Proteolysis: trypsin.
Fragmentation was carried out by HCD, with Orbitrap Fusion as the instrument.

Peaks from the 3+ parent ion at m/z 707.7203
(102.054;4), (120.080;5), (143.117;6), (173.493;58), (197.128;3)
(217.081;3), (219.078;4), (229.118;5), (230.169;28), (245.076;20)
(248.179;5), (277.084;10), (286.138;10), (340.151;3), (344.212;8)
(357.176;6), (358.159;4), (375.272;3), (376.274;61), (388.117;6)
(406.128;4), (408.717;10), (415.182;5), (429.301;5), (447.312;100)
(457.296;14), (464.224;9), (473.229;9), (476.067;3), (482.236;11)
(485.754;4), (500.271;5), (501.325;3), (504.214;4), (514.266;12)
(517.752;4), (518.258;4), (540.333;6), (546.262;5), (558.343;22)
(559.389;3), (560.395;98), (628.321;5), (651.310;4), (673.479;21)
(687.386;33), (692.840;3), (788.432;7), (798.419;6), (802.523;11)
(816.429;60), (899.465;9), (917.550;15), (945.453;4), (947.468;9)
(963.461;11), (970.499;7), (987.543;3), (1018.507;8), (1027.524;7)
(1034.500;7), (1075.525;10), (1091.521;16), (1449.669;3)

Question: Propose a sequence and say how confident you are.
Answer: (tmt)-NLTEEM(ox)AGLDEIIAK(tmt) 99%

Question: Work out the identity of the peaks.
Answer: 102.054 imm(E), 217.081 int. DE-CO, 219.078 int. M(ox)A, 229.118 int. LD, 230.169 tag ion, 245.076 int. DE, 277.084 int. EM(ox), 286.138 int. GLD, 340.151 int. LDE-H2O, 344.212 b1, 357.176 int. AGLD, 358.159 int. LDE, 376.274 y1, 388.117 int. EEM(ox)-H2O, 406.128 int. EEM(ox), 415.182 int. GLDE, 429.301 a2, 447.312 y2, 457.296 b2, 540.333 b3-H2O, 558.343 b3, 560.395 y3, 673.479 y4, 687.386 b4, 788.432 a5, 798.419 b5-H2O, 802.523 y5, 816.429 b5, 899.465 b6-CH4SO, 917.550 y6, 945.453 b6-H2O, 963.461 b6, 970.499 b7-CH4SO, 1027.524 b8-CH4SO, 1034.500 b7, 1091.521 b8

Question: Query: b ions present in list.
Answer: b1, b2, b3, b4, b5, b6, b7 and b8.